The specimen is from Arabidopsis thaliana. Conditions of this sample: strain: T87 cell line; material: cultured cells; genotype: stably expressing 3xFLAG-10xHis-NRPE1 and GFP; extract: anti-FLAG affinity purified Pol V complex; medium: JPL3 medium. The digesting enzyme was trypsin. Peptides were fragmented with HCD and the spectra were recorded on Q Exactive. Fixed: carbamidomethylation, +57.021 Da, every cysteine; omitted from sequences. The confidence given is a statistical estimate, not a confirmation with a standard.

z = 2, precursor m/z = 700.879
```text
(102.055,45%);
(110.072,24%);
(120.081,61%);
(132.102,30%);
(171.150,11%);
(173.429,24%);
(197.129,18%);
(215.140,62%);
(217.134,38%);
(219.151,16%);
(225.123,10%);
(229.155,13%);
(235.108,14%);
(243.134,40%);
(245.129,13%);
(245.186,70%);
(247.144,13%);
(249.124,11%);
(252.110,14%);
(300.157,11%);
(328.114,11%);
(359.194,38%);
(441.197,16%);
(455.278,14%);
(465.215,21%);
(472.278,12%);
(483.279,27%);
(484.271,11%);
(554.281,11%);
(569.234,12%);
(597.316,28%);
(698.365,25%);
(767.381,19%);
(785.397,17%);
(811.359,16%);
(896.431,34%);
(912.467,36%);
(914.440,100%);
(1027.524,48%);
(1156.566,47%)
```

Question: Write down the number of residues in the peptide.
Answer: It contains 12 residues.

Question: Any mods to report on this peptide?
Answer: Negative.

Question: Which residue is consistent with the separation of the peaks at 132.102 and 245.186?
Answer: The residue mass of leucine or isoleucine (L/I) is 113.084, which matches the gap of 113.084.

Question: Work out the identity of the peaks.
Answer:
b8	914.440
y2	245.186
EL-28 internal	215.140
imm. F	120.081
b9	1027.524
b10	1156.566
imm. E	102.055
EL internal	243.134
b8-18	896.431
y1	132.102
b5	597.316
b6	698.365
imm. H	110.072
b7-18	767.381
b7	785.397
a2	219.151
HN internal	252.110
b2	247.144
EL-18 internal	225.123

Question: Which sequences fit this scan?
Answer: FVVHNTSELELL
Estimated probability: 99%

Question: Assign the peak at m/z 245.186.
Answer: The peak at m/z 245.186 is the ion y2, which here means the last 2 residues (LL), charge 1+.